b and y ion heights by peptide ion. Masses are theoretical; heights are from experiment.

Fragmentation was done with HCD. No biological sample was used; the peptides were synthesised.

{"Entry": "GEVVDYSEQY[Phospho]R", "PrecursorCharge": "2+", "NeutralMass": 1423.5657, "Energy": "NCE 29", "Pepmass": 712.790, "mz_values": [175.119,187.071,286.140,385.208,418.149,463.176,500.235,520.690,546.207,570.224,663.298,675.250,762.282,925.345,1040.372,1139.441,1238.509], "intensity_values": [5,33,58,5,4,4,4,2,9,6,1,8,45,48,100,48,7], "ion": ["y1","b2","b3","b4","y2","y6^2+","b5","y7^2+","y3","y8^2+","b6","y4","y5","y6","y7","y8","y9"]}

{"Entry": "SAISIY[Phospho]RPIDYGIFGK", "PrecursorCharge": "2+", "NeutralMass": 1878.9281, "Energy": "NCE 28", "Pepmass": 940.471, "mz_values": [147.113,159.076,204.134,272.160,351.203,359.193,464.287,472.277,521.308,598.789,684.372,704.837,708.832,761.379,765.374,799.398,804.895,861.437,871.407,896.955,1009.535,1081.544,1165.636,1196.571,1359.634,1408.666,1416.656,1521.750,1529.740,1608.782,1676.808,1733.830], "intensity_values": [15,6,51,10,100,10,9,2,19,2,73,3,11,4,2,28,31,13,15,2,15,28,6,75,12,11,17,5,37,11,16,5], "ion": ["y1","b2","y2","b3","y3","b4","y4","b5","y5","b10^2+","y6","y11^2+","b12^2+","y12^2+","b13^2+","y7","y13^2+","y14^2+","b7","y15^2+","y9","b9","y10","b10","b11","y11","b12","y12","b13","y13","b14","b15"]}

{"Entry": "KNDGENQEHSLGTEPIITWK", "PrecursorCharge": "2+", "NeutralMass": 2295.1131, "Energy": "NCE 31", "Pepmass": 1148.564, "mz_values": [147.113,333.192,358.172,434.240,544.236,547.324,658.279,757.461,770.337,786.338,818.864,875.406,886.503,915.380,931.948,969.981,982.471,1044.572,1052.439,1139.471,1157.656,1244.688,1252.555,1381.747,1410.624,1539.667,1749.804,1862.888], "intensity_values": [21,59,14,100,13,45,8,64,19,9,19,16,4,15,7,4,6,19,21,15,6,13,17,12,5,20,8,9], "ion": ["y1","y2","b3","y3","b5","y4","b6","y6","b14^2+","b7","b15^2+","b16^2+","y7","b8","b17^2+","y17^2+","b18^2+","y9","b9","b10","y10","y11","b11","y12","b13","b14","b16","b17"]}

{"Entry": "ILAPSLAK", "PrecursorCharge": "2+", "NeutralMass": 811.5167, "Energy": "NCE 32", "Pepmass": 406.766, "mz_values": [147.113,218.150,227.175,258.163,293.682,298.213,331.234,418.266,482.297,515.319,586.356,699.440], "intensity_values": [7,17,43,10,1,2,15,13,3,76,100,36], "ion": ["y1","y2","b2","y5^2+","y6^2+","b3","y3","y4","b5","y5","y6","y7"]}

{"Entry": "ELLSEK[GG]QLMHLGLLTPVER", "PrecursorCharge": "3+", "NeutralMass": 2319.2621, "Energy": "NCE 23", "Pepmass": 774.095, "mz_values": [175.119,243.134,250.645,356.218,443.250,500.283,567.835,572.293,601.330,633.355,662.340,689.897,714.414,718.882,747.393,753.927,803.935,814.430,827.499,860.477,874.996,884.520,911.001,939.517,942.489,983.033,997.604,1039.575,1055.573,1134.663,1186.614,1265.703], "intensity_values": [6,71,2,23,6,47,28,6,68,13,13,11,59,21,22,21,35,7,20,29,30,54,16,22,5,100,17,35,7,4,5,3], "ion": ["y1","b2","y4^2+","b3","b4","y4","y10^2+","b5","y5","y11^2+","b10^2+","y12^2+","y6","b11^2+","b12^2+","y13^2+","b13^2+","b6","y7","b14^2+","y14^2+","y8","b15^2+","y15^2+","b7","y16^2+","y9","y17^2+","b8","y10","b9","y11"]}

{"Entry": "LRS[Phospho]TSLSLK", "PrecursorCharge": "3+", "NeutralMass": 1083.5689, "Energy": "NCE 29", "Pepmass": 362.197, "mz_values": [147.113,174.118,230.660,260.197,270.192,347.229,437.191,460.313,486.250,547.345,625.271], "intensity_values": [95,3,3,32,24,100,4,41,3,9,5], "ion": ["y1","y3^2+","y4^2+","y2","b2","y3","b3","y4","y8^2+","y5","b5"]}

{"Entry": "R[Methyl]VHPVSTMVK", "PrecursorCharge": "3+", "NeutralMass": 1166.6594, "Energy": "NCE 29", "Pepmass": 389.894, "mz_values": [147.113,204.129,246.181,252.656,270.192,302.190,345.706,377.222,381.215,396.230,407.251,478.269,565.301,603.373,664.370,690.405,761.423,791.452,922.493], "intensity_values": [26,10,13,10,16,29,14,6,23,17,100,5,42,5,20,1,8,13,9], "ion": ["y1","b3^2+","y2","b4^2+","b2","b5^2+","b6^2+","y3","y7^2+","b7^2+","b3","y4","y5","b5","y6","b6","y7","b7","b8"]}

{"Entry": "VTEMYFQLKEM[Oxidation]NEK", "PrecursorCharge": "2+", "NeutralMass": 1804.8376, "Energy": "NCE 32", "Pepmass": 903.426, "mz_values": [147.113,201.123,276.155,330.166,390.198,461.206,518.261,537.234,591.795,624.270,666.276,673.326,738.847,794.371,803.368,853.892,899.397,907.455,1012.481,1035.514,1182.582,1269.618,1345.646,1476.686,1605.729], "intensity_values": [25,47,6,100,25,38,6,31,16,16,47,19,22,66,19,22,6,47,6,31,62,6,34,9,6], "ion": ["y1","b2","y2","b3","y3","b4","y8^2+","y4","y9^2+","b5","y5","y10^2+","y11^2+","y6","y12^2+","y13^2+","b7","y7","b8","y8","y9","b10","y10","y11","y12"]}